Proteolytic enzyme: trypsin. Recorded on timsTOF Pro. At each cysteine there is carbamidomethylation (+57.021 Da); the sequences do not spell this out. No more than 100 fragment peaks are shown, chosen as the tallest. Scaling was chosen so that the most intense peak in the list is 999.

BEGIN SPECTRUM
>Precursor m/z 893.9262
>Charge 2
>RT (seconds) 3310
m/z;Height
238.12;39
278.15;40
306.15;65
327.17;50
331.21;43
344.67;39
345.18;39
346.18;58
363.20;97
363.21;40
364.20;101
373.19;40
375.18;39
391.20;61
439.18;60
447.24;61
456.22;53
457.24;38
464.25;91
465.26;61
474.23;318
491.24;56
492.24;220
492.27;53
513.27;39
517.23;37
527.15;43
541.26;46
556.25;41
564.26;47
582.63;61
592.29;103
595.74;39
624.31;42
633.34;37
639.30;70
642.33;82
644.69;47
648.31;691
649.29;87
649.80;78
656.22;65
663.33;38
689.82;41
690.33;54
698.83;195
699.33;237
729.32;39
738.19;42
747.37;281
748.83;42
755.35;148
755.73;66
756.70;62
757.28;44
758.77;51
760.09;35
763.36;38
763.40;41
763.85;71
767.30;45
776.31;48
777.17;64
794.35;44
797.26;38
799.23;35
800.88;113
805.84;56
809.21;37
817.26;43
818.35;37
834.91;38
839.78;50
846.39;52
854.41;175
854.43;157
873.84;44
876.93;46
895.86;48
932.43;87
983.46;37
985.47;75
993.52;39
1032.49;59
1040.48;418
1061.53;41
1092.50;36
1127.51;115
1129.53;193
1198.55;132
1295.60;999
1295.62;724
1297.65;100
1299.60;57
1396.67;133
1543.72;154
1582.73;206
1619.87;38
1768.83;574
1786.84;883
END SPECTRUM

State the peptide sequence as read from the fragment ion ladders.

For precursor m/z 893.9262 and charge 2+: neutral mass 1785.838 Da.

The y ladder begins at 19.018 (water plus a proton) and is read from the C-terminus:
y(n) 331.21: +312.19 = possibly R + R
y(n) 491.24: +160.03 = C(+57.02)
y(n) 592.29: +101.05 = T
y(n) 755.35: +163.06 = Y
y(n) 854.41: +99.06 = V
y(n) 983.46: +129.05 = E
y(n) 1040.48: +57.02 = G
y(n) 1127.51: +87.03 = S
y(n) 1198.55: +71.04 = A
y(n) 1295.60: +97.05 = P
y(n) 1543.72: +248.12 = perhaps F + T (order unknown)
MH+ - last y ion: 243.13 = perhaps D + K, or R + S (order unknown)

b series, N-terminal end first, starting from the mass of a proton (1.007):
b(n) 391.20: +390.19 = unidentified residues
b(n) 492.24: +101.04 = T
b(n) 747.37: +255.13 = unidentified residues
b(n) 1032.49: +285.12 = unidentified residues

Joining the ladders at b 391.20 and y 1543.72: 147.07 = F

Result: (243.13 Da)FTPASGEVYTC(312.19 Da), incomplete where a mass is shown.

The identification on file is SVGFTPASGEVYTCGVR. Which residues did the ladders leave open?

The gap of 243.13 is SVG, calculated 243.122.
The gap of 312.19 is GVR, calculated 312.191.
Total: 1785.836 Da calculated, 1785.838 Da from the precursor.

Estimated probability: 99%
Identified fragments: y3 = 331.21; b4-H2O = 373.19; b4 = 391.20; b5-H2O = 474.23; y4 = 491.24; b5 = 492.24; y10^2+ = 564.26; y5 = 592.29; y12-H2O^2+ = 639.30; y12^2+ = 648.31; y13^2+ = 698.83; b8 = 747.37; y6 = 755.35; y14-H2O^2+ = 763.36; y14-NH3^2+ = 763.85; y15^2+ = 800.88; y7 = 854.41; y8 = 983.46; b11 = 1032.49; y9 = 1040.48; y10 = 1127.51; y11 = 1198.55; y12 = 1295.60; y14 = 1543.72; y15-H2O = 1582.73; p = 1786.84